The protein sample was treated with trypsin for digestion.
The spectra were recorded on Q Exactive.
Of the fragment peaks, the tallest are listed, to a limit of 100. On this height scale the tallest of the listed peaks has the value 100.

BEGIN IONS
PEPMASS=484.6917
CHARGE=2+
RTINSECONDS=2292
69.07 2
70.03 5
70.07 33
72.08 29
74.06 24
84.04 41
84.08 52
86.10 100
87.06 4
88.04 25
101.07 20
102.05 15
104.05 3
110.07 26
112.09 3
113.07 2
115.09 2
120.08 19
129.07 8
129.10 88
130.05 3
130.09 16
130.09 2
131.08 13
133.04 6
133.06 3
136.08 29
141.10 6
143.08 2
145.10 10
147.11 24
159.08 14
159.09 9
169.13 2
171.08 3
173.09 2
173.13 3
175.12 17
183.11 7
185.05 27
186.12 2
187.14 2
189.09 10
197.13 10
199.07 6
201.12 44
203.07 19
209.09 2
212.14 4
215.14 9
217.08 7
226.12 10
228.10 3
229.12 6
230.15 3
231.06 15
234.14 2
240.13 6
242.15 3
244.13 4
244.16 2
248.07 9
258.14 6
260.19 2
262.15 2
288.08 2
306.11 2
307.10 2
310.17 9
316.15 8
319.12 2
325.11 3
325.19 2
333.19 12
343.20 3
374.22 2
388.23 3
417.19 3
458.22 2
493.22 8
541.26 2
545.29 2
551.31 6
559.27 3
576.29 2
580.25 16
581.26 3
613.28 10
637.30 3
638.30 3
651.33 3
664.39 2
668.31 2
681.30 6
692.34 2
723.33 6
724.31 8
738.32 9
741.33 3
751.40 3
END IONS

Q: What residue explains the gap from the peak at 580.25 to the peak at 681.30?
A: Delta = 101.05; match: threonine (T) (residue mass 101.05).

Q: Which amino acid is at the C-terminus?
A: Lysine, i.e. K.

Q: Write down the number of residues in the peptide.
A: The peptide has 8 residues.

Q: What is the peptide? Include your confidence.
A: DDGTSC(cam)WK [high]

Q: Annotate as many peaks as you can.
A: imm T at 74.06, imm K-NH3 at 84.08, a1 at 88.04, y1-H2O at 129.10, y1-NH3 at 130.09, imm C(cam) at 133.04, y1 at 147.11, imm W at 159.09, a2 at 203.07, b2 at 231.06, b3 at 288.08, y2 at 333.19, y3 at 493.22, y4 at 580.25, y5 at 681.30, y6 at 738.32

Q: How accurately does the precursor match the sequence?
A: The expected m/z is 484.6925, making the error -1.8 ppm.

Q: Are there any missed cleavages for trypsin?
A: None were missed.

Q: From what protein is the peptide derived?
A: Uncharacterized protein (MEDL_14503, A0A8S3QVJ5), residues 53 to 60.